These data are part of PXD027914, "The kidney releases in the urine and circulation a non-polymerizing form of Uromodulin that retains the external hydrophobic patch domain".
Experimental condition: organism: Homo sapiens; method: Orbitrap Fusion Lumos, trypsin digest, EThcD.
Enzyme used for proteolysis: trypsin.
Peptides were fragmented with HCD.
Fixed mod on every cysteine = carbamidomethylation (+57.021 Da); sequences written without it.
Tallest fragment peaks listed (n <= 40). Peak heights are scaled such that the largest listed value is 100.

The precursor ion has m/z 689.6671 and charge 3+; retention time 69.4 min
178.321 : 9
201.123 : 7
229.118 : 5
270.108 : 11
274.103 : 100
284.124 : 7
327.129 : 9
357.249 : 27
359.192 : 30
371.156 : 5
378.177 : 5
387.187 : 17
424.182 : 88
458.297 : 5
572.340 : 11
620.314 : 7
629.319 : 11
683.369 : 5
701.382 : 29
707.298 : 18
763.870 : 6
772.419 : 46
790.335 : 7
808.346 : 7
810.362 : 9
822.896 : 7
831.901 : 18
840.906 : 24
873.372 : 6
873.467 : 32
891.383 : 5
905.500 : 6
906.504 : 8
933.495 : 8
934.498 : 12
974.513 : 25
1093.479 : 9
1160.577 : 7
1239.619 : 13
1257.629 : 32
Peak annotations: 357.249 = y3, 458.297 = y4, 572.340 = y5, 701.382 = y6, 772.419 = y7, 873.467 = y8, 974.513 = y9, 1160.577 = y11, 1257.629 = y12, 629.319 = y12 2+, 763.870 = y15 2+, 840.906 = y17 2+, 274.103 = b3, 387.187 = b4, 810.362 = b9, 1093.479 = b12, 683.369 = y6-H2O, 1239.619 = y12-H2O, 831.901 = y17-H2O 2+, 359.192 = a4, 201.123 = int(DI-CO), 229.118 = int(DI), 270.108 = int(PGD), 284.124 = int(PGE), 327.129 = int(GPGD), 424.182 = int(PGPGD)
First choice: TGDIPGPGDPGETTAENTPLK, probability 50% or TGDLPGPGDPGETTAENTPLK, probability 50%
I/L variants: identical fragment masses.